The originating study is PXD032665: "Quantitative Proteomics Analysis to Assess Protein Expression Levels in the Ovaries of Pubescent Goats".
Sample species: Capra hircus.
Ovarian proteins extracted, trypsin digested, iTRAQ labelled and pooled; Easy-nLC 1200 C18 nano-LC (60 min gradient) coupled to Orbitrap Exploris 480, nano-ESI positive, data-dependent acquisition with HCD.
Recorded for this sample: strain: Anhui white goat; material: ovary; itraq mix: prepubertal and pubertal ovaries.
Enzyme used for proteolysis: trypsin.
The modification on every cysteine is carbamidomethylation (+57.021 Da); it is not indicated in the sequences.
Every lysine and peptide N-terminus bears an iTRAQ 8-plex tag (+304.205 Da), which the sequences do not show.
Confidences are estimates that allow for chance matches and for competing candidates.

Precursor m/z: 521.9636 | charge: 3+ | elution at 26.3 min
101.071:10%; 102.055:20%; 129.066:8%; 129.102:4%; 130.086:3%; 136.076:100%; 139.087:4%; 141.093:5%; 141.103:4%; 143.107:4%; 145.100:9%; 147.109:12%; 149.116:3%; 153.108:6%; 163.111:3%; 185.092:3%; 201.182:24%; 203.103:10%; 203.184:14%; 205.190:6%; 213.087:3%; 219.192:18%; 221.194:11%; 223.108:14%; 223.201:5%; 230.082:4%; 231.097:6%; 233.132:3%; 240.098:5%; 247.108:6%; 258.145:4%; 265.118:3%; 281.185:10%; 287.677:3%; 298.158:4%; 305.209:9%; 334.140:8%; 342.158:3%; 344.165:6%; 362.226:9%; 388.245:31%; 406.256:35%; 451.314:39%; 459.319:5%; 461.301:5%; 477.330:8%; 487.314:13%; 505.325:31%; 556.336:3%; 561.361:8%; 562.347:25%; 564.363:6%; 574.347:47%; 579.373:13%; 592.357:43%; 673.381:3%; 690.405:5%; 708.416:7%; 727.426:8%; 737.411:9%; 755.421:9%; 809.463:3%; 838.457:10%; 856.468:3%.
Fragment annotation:
- 136.076: imm(Y)
- 574.347: b3-H2O
- 592.357: b3
- 451.314: y1
- 406.256: b1
- 505.325: b2
- 562.347: y2-NH3
- 102.055: imm(E)
- 487.314: b2-H2O
- 579.373: y2
- 838.457: b5-H2O
- 101.071: imm(Q)
- 203.103: internal TE-CO
- 305.209: whole tag
- 737.411: b4-H2O
- 755.421: b4
- 477.330: a2
- 561.361: y2-H2O
- 727.426: a4
- 708.416: y3
- 564.363: a3
- 231.097: internal TE
- 247.108: internal YT-H2O
- 690.405: y3-H2O
- 809.463: y4
- 213.087: internal TE-H2O
- 856.468: b5
- 265.118: internal YT
Putative IDs: {"TVSYTEQK": "99%"}
Modified residues: only the fixed ones
Formula: C55[13C]14H114N16[15N]2O22
Mass error: -4.8 ppm
Matched intensity: 65%
Neutral mass: 1562.869 Da
Residues whose order the peaks leave open: none